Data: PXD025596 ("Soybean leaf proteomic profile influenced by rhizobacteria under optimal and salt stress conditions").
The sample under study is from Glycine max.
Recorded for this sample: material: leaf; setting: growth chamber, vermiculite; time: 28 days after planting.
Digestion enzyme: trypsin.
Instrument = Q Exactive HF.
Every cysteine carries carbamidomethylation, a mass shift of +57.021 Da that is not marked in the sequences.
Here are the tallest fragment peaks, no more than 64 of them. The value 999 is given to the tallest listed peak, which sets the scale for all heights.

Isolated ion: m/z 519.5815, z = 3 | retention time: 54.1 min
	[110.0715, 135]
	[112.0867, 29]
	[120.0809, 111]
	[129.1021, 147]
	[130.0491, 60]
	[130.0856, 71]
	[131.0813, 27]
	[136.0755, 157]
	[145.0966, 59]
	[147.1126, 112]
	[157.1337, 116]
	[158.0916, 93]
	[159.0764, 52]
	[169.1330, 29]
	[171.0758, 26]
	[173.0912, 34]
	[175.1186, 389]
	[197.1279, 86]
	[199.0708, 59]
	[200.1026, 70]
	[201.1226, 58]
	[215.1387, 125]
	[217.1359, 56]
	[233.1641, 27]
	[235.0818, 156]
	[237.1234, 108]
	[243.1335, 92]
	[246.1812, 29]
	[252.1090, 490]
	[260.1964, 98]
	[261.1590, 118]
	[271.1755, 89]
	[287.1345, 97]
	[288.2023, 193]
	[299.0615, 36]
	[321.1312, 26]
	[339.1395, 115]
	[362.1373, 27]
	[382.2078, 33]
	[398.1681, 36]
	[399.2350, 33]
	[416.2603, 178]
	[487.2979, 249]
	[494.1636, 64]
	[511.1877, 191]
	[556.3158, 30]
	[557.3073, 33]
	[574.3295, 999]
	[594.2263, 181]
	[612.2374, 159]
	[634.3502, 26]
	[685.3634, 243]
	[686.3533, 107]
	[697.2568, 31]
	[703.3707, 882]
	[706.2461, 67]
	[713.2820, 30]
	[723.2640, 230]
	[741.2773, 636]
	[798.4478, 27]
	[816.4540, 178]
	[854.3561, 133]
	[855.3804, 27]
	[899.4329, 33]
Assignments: y1+ +R at 175.1186; y2+ +L at 288.2023; y3+ +Q at 416.2603; y4+ +A at 487.2979; y5+ +S at 574.3295; y6+ +E at 703.3707; y7+ +I at 816.4540; b2+ +NH at 252.1090; b3+ +S at 339.1395; b5+ +GD at 511.1877; b6+ +T at 612.2374; b7+ +E at 741.2773; b8+ +I at 854.3561; y1-NH3+ at 158.0916; y2-NH3+ at 271.1755; y3-NH3+ at 399.2350; y5-H2O+ at 556.3158; y5-NH3+ at 557.3073; y6-H2O+ at 685.3634; y7-H2O+ at 798.4478; b2-NH3+ at 235.0818; b3-H2O+ at 321.1312; b5-NH3+ at 494.1636; b6-H2O+ at 594.2263; b7-H2O+ at 723.2640; b7-H2O++ at 362.1373; a7+ at 713.2820; internal-SA-CO at 131.0813; internal-SA at 159.0764; internal-AQ at 200.1026; internal-EI-CO at 215.1387; internal-EI at 243.1335; internal-SAQ at 287.1345; imm(H) at 110.0715; imm(R-NH3) at 112.0867
Call: NHSGDTEIESAQLR 99%
Modifications: none; Molecular formula: C62H101N21O26; Explained intensity: 77%; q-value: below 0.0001